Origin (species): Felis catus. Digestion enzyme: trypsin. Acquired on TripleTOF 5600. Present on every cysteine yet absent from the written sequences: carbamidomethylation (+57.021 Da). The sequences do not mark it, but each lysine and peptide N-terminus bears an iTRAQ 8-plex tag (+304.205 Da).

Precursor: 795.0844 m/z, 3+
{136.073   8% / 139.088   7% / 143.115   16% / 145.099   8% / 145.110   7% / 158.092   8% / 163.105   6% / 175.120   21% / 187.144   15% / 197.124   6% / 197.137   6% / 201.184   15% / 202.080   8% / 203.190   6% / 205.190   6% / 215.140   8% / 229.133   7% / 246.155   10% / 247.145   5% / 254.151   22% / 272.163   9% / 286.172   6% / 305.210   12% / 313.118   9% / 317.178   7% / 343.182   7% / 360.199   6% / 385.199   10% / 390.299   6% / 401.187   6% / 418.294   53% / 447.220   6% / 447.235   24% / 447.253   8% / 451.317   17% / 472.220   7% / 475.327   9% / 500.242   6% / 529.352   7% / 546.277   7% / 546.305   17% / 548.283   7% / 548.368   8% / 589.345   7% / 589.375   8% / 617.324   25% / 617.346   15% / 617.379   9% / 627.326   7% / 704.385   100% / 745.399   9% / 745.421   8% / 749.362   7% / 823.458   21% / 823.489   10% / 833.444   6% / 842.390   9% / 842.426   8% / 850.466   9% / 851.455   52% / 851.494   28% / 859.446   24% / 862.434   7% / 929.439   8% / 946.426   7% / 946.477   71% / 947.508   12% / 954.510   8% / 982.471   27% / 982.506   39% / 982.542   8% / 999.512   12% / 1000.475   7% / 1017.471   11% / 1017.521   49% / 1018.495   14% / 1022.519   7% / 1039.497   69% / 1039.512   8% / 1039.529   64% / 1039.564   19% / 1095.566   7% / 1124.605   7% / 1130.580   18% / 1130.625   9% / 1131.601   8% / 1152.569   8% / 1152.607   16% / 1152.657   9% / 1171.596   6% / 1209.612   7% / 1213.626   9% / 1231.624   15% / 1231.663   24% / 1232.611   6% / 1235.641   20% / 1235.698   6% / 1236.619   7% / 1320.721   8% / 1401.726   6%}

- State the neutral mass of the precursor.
  Multiplying (m/z − 1.00728) by 3 gives a neutral mass of 2382.231 Da.

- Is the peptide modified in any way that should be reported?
  No, none.

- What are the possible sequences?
  LGNDFMGITLASNQAVSNAR [0.99]

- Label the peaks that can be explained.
  158.092 is y1-NH3, 175.120 is y1, 187.144 is IT-CO internal, 215.140 is IT internal, 229.133 is y2-NH3, 246.155 is y2, 254.151 is GIT-H2O internal, 272.163 is GIT internal, 360.199 is y3, 390.299 is a1, 418.294 is b1, 447.235 is y4, 475.327 is b2, 500.242 is y10-H2O^2+, 546.305 is y5, 617.346 is y6, 704.385 is b4, 745.399 is y7, 833.444 is b5-H2O, 842.426 is y8-NH3, 851.455 is b5, 859.446 is y8, 929.439 is y9-NH3, 946.477 is y9, 954.510 is a6, 982.506 is b6, 999.512 is y10-H2O, 1000.475 is y10-NH3, 1017.521 is y10, 1039.512 is b7, 1124.605 is a8, 1130.580 is y11, 1152.607 is b8, 1213.626 is y12-H2O, 1231.624 is y12, 1235.641 is b9-H2O, 1236.619 is b9-NH3, 1401.726 is y14

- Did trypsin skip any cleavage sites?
  No site was missed.

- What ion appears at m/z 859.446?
  The signal at m/z 859.446 corresponds to y8, namely the last 8 residues (NQAVSNAR), charge 1+.